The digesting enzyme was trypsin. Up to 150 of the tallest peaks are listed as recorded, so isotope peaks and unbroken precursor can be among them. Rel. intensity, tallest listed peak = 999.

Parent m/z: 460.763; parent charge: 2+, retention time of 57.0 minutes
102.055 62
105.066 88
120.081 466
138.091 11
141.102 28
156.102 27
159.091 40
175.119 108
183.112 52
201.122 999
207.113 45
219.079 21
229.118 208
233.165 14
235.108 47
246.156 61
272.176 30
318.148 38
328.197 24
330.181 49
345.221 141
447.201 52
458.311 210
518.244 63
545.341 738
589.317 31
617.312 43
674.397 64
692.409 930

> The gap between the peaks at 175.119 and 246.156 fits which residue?
The gap equals 71.037 and corresponds to alanine (A), which has a residue mass of 71.037.

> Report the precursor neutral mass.
That works out to 919.511 Da: (m/z − 1.00728) × 2.

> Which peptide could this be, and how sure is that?
DLFSLVAR
Probability correct: 99%

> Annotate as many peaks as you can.
175.119 y1, 246.156 y2, 345.221 y3, 458.311 y4, 545.341 y5, 692.409 y6, 229.118 b2, 328.197 y3-NH3, 674.397 y6-H2O, 201.122 a2, 207.113 int FS-CO, 235.108 int FS, 120.081 immonium F

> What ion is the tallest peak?
The signal at m/z 201.122 corresponds to a2, namely the first 2 residues (DL), charge 1+, minus CO.